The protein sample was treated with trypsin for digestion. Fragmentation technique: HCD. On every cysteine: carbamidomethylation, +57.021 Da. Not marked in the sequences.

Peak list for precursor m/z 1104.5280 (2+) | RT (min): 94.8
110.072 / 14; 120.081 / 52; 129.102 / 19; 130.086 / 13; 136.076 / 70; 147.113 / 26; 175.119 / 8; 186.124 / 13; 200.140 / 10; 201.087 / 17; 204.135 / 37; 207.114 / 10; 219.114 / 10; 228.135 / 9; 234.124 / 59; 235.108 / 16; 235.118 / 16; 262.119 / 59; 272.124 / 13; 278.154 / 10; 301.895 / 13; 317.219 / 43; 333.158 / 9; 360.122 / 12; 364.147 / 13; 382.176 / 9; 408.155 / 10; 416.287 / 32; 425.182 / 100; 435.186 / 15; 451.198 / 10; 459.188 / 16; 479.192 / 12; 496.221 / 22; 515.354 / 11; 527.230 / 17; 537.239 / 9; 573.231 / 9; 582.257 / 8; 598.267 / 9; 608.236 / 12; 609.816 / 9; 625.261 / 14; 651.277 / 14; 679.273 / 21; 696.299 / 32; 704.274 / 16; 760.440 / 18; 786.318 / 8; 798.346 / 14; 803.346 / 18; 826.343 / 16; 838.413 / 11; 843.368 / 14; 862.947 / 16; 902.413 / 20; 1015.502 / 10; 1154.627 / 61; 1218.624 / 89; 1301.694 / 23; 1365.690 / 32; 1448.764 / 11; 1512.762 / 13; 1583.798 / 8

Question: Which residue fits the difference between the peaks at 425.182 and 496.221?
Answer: gap=71.039; residue=alanine (A); residue mass=71.037

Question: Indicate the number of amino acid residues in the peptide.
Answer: 19 residues in total.

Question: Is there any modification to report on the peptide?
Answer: Yes. The peptide carries the following: oxidation on M11.

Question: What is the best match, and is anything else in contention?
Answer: NFYAEAFFPDM[Oxidation]VNMVVLGK
Confidence: firm, 98%
Could also be: n/a

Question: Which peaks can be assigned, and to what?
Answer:
120.081	F immonium
129.102	y1-18
130.086	y1-17
136.076	Y immonium
147.113	y1
186.124	y2-18
201.087	int AE
204.135	y2
207.114	int YA-28
219.114	int AF
234.124	a2
235.108	int YA
262.119	b2
272.124	int AEA
317.219	y3
360.122	int PDM[Oxidation]
382.176	int FYA
408.155	b3-17
416.287	y4
425.182	b3
435.186	int YAEA
459.188	int PDM[Oxidation]V
479.192	b4-17
496.221	b4
515.354	y5
573.231	int PDM[Oxidation]VN
608.236	b5-17
609.816	y11^2+
625.261	b5
679.273	b6-17
696.299	b6
704.274	int PDM[Oxidation]VNM
760.440	y7
826.343	b7-17
843.368	b7
1154.627	y11-64
1218.624	y11
1301.694	y12-64
1365.690	y12
1448.764	y13-64
1512.762	y13
1583.798	y14